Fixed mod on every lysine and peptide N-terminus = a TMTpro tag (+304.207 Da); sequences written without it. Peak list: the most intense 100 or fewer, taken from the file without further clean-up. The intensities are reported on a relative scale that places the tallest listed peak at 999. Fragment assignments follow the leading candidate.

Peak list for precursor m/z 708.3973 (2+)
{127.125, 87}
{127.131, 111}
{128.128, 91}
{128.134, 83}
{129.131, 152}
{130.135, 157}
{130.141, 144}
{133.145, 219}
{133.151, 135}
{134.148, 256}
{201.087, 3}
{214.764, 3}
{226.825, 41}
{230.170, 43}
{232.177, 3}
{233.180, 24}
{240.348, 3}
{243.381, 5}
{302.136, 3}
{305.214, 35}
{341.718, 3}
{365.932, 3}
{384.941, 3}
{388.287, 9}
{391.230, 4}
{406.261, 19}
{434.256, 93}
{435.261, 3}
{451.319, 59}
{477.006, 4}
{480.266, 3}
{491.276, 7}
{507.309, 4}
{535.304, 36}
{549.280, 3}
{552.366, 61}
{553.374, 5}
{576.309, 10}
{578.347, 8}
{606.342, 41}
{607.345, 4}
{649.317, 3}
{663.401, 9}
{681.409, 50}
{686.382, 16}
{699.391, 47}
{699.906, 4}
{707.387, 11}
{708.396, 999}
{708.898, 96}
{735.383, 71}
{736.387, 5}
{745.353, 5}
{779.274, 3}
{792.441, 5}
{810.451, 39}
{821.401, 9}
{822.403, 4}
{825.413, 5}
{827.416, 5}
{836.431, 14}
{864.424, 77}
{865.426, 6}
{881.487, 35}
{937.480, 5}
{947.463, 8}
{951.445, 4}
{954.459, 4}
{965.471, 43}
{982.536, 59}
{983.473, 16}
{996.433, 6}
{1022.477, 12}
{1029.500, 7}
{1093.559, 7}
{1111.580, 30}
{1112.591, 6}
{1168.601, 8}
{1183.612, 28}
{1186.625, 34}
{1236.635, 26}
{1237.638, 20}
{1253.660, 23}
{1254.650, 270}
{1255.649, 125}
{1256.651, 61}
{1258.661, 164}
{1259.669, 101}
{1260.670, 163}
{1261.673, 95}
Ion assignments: 127.13 = reporter, 127.13 = reporter, 128.13 = reporter, 128.13 = reporter, 129.13 = reporter, 130.14 = reporter, 130.14 = reporter, 133.15 = reporter, 133.15 = reporter, 134.15 = reporter, 201.09 = AE internal, 302.14 = TAE internal, 305.21 = whole tag, 406.26 = a_1, 434.26 = b_1, 435.26 = b_1 13C, 451.32 = y_1, 507.31 = a_2, 535.30 = b_2, 552.37 = y_2, 553.37 = y_2 13C, 578.35 = a_3, 606.34 = b_3, 607.35 = b_3 13C, 663.40 = y_3-H2O, 681.41 = y_3, 699.39 = p-H2O^2, 707.39 = a_4, 708.40 = p^2, 708.90 = p^2 13C, 735.38 = b_4, 736.39 = b_4 13C, 792.44 = y_4-H2O, 810.45 = y_4, 836.43 = a_5, 864.42 = b_5, 865.43 = b_5 13C, 881.49 = y_5, 937.48 = a_6, 947.46 = b_6-H2O, 965.47 = b_6, 982.54 = y_6
Proposed sequence: ETAEETK
Reliability: 99%
PTMs: only the fixed ones
Elemental formula: C48[13C]14H104N10[15N]4O22
Calculated monoisotopic mass: 1414.7801 Da
Intensity explained: 70%
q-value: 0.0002
From protein: Adventurous gliding motility protein T (aglT, Q6MPL6)
Precursor neutral mass: 1414.780 Da

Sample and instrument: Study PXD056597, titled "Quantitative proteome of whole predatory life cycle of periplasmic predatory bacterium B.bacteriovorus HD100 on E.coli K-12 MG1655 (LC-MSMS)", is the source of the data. Origin (species): Bdellovibrio bacteriovorus HD100. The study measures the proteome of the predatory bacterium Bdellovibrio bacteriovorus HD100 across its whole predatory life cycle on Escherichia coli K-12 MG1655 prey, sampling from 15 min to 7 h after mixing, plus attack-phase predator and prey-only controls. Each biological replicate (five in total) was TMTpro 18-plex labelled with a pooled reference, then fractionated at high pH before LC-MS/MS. The sample: strain: HD100 and K-12 MG1655; material: cell pellet; genotype: wild type; medium: Ca/HEPES buffer. enzyme=trypsin. Source instrument: Orbitrap Fusion Lumos.